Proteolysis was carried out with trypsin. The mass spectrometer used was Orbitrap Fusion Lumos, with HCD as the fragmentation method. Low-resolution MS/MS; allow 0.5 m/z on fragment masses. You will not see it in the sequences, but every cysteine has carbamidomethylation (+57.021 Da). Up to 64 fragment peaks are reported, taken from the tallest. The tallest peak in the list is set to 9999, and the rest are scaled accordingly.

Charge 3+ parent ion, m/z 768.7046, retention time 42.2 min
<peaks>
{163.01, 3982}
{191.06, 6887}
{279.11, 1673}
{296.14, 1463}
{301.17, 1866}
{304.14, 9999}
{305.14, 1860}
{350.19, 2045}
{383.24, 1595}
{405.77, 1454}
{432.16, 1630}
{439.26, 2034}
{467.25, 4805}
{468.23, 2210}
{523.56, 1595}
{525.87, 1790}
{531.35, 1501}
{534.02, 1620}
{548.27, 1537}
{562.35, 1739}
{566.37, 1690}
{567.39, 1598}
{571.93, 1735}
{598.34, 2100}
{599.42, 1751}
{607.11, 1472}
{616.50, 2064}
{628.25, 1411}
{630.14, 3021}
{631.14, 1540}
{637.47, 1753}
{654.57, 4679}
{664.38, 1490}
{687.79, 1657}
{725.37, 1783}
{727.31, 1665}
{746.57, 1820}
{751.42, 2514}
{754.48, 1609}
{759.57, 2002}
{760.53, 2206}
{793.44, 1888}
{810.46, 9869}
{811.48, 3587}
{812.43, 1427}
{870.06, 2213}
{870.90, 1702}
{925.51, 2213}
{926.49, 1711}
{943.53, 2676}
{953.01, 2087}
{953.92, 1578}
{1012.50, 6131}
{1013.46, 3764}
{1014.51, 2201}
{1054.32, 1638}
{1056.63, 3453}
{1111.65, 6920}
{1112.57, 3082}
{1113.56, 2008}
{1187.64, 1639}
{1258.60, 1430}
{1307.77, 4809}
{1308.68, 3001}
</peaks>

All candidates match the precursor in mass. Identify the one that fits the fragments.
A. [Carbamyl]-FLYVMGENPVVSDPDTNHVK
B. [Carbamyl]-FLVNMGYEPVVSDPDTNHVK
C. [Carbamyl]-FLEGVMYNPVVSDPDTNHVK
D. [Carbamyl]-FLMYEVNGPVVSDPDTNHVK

[Carbamyl]-FLYVMGENPVVSDPDTNHVK (A). Number of matched b and y ions: 15 for A, 11 for B, 11 for C and 12 for D.

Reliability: 90%
Interpreted peaks: 304.14 (b2), 810.46 (y7), 1111.65 (y10), 191.06 (b1), 1012.50 (y9), 1307.77 (y12), 467.25 (b3), 654.57 (y12^2+), 163.01 (a1), 1013.46 (y9 iso1), 811.48 (y7 iso1), 1112.57 (y10 iso1), 1308.68 (y12 iso1), 870.06 (y16^2+), 925.51 (y8), 598.34 (y5), 439.26 (a3), 793.44 (y7-NH3), 566.37 (b4), 754.48 (b6), 383.24 (y3), 548.27 (b4-H2O), 405.77 (y7^2+)